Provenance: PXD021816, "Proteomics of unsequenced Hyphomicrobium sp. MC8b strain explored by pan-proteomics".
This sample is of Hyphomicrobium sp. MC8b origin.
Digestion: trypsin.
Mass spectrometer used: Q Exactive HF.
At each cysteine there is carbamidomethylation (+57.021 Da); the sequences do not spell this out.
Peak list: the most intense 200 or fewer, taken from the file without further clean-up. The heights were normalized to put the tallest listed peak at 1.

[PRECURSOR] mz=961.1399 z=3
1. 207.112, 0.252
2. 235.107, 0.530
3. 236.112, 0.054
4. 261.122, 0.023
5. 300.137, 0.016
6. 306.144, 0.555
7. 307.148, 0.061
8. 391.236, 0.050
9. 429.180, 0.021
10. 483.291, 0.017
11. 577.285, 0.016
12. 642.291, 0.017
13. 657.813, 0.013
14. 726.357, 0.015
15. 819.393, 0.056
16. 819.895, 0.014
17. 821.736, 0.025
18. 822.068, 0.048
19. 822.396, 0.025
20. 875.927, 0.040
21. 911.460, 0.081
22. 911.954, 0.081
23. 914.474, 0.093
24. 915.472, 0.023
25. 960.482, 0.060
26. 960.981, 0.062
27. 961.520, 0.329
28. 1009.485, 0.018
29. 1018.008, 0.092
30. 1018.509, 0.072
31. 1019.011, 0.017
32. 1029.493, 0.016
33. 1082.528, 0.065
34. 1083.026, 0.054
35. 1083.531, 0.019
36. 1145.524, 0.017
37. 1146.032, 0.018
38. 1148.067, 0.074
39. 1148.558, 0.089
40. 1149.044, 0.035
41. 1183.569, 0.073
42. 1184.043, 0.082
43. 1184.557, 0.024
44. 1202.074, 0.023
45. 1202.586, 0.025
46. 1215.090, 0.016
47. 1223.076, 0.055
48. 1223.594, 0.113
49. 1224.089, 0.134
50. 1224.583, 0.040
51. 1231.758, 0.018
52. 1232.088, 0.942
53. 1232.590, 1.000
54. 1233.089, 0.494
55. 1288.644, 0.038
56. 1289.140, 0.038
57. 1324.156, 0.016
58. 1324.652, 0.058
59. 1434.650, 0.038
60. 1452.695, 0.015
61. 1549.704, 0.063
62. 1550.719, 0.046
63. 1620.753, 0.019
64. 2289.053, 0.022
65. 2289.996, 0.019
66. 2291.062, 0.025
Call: AYALPAMENVALWHERDISHSSVER (confidence 99%)
Modified residues: none; Molecular formula: C126H193N37O39S; Calculated mass: 2880.3977 Da; Precursor mass error: +0.1 ppm; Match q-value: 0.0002; Observed mass: 2880.398 Da
Fragment assignments:
a2 207.112
b2 235.107
b2 isotope 236.112
internal-PAM 300.137
b3 306.144
b3 isotope 307.148
internal-PAME 429.180
y5 577.285
internal-PAMENV 642.291
y11++ 657.813
y12++ 726.357
y13++ 819.393
y13++ isotope 819.895
y14++ 875.927
y15++ 911.460
y15++ isotope 911.954
y8 914.474
y8 isotope 915.472
y17-NH3++ 1009.485
y17++ 1018.008
y17++ isotope 1018.509
y17++ 2nd isotope 1019.011
y9 1029.493
y18++ 1082.528
y18++ isotope 1083.026
y18++ 2nd isotope 1083.531
y19++ 1148.067
y20++ 1183.569
y21-H2O++ 1223.076
y21-NH3++ 1223.594
y21-NH3++ isotope 1224.089
y21-NH3++ 2nd isotope 1224.583
y21++ 1232.088
y21++ isotope 1232.590
y21++ 2nd isotope 1233.089
y22++ 1288.644
y22++ isotope 1289.140
y23++ 1324.156
y12-NH3 1434.650
y13-NH3 1620.753